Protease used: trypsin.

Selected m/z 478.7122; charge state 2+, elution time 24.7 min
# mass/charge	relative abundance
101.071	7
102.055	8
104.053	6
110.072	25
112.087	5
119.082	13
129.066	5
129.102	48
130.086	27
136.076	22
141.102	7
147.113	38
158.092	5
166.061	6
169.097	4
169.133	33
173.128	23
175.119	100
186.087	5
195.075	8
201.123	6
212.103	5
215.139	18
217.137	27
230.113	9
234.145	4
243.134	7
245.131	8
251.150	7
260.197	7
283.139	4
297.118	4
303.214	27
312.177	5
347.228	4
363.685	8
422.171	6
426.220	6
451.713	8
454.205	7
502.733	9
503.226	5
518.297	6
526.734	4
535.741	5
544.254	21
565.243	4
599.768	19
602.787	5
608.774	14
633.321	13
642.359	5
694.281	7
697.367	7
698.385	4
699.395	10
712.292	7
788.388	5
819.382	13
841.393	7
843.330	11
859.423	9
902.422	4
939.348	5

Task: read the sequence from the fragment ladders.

With m/z 478.7122 and charge 2+, the precursor has a neutral mass of 955.410 Da.

y series read C-terminus first; origin at water plus a proton (19.018):
y1 175.119: +156.101 = R
y2 303.214: +128.095 = K
y3 454.205: +150.991 = C(+47.98)
y5 712.292: +258.087 = a gap consistent with E + E
y6 843.330: +131.038 = M
Between the last y ion and the whole peptide (MH+): 113.09 = L/I

The steps fix LM(258.087 Da)C(triox)KR, where a mass stands for residues that they leave open. Each L may be isoleucine.

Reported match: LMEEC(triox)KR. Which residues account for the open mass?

The gap of 258.087 is EE, calculated 258.085.
The peptide's calculated mass is 955.410 Da.

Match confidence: 90%
Marked peaks: 175.119 [y1], 303.214 [y2], 454.205 [y3], 712.292 [y5], 843.330 [y6], 422.171 [y6²⁺], 245.131 [b2], 158.092 [y1-NH3], 565.243 [y4-H2O], 694.281 [y5-H2O], 217.137 [a2], 102.055 [imm E], 104.053 [imm M], 112.087 [imm R-NH3]